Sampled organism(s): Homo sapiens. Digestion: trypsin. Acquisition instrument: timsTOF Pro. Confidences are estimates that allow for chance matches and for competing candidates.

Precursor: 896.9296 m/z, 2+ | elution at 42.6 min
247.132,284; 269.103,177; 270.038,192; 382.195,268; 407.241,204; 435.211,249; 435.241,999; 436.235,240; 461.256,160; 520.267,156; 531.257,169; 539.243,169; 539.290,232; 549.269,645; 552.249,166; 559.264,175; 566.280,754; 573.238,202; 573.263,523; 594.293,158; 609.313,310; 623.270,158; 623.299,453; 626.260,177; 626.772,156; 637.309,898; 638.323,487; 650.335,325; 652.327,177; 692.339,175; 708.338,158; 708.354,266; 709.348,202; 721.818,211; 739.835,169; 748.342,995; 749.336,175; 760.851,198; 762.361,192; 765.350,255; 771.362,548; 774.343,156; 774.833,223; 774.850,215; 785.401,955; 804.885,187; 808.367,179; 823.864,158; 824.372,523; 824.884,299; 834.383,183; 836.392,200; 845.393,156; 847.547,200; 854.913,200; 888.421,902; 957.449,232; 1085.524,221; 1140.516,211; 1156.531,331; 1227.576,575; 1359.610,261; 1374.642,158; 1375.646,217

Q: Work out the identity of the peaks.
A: y4 549.269; y6 785.401; y8 957.449; y9 1085.524; y10 1156.531; y11 1227.576; y13²⁺ 748.342; y14²⁺ 804.885; b4 435.241; b5 566.280; b6 637.309; b7 708.354; b8 836.392; b11²⁺ 573.263; b14²⁺ 774.343; b15²⁺ 823.864; y4-H2O 531.257; y13-NH3²⁺ 739.835; b14-H2O²⁺ 765.350; a4 407.241; parent-NH3²⁺ 888.421; b14²⁺+i 774.850

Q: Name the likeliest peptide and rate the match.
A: SPLHMAAQGDHVEC[Propionamide]VK [0.99]

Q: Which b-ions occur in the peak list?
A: b4, b5, b6, b7, b8, b11, b14 and b15.

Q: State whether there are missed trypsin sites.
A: The peptide contains none.

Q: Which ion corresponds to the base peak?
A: m/z 435.241 represents b4, namely the first 4 residues (SPLH), charge 1+.